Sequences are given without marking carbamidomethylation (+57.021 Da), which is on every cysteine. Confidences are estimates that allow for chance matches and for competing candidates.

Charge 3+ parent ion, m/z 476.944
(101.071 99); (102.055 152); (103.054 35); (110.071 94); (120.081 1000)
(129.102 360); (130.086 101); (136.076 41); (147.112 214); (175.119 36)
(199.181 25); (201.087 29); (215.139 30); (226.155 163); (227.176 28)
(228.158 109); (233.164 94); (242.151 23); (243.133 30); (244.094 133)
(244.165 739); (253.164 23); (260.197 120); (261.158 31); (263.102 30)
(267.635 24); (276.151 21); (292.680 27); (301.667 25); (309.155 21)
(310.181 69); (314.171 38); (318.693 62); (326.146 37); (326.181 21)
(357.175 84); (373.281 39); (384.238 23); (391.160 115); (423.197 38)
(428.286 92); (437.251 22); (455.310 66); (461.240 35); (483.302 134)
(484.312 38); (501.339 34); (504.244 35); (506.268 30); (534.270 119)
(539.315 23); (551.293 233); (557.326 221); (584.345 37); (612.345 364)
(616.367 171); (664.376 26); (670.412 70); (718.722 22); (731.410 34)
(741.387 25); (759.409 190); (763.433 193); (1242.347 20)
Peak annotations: 102.055 [imm(E)]; 120.081 [imm(F)]; 129.102 [y1-H2O]; 130.086 [y1-NH3]; 147.112 [y1]; 201.087 [internal-EA]; 215.139 [internal-IE-CO]; 226.155 [y2-H2O]; 233.164 [internal-FI-CO]; 243.133 [internal-IE]; 244.165 [y2]; 253.164 [b2-NH3]; 261.158 [internal-FI]; 314.171 [internal-IEA]; 384.238 [b4]; 428.286 [y4]; 455.310 [a5]; 461.240 [internal-FIEA]; 483.302 [b5]; 539.315 [y5-H2O]; 557.326 [y5]; 612.345 [b6]; 670.412 [y6]; 759.409 [b7]
Likeliest peptide: LRGGVEFIEAIPK
Reliability: 0.99
Could also be: n/a
Formula: C66H109N17O18; Cleavages seen: 8 of 12; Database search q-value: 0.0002; Protein: Luciferin 4-monooxygenase (TRIADDRAFT_56199, B3RXG4); Neutral mass: 1427.810 Da; Order not fixed by the main ion series: L1-G4, A10-I11

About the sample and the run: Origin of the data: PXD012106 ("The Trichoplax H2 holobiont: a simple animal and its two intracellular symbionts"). This one is from Trichoplax sp. H2. Recorded for this sample: material: whole animals. The digesting enzyme was trypsin. Mass spectrometer Q Exactive, fragmentation HCD.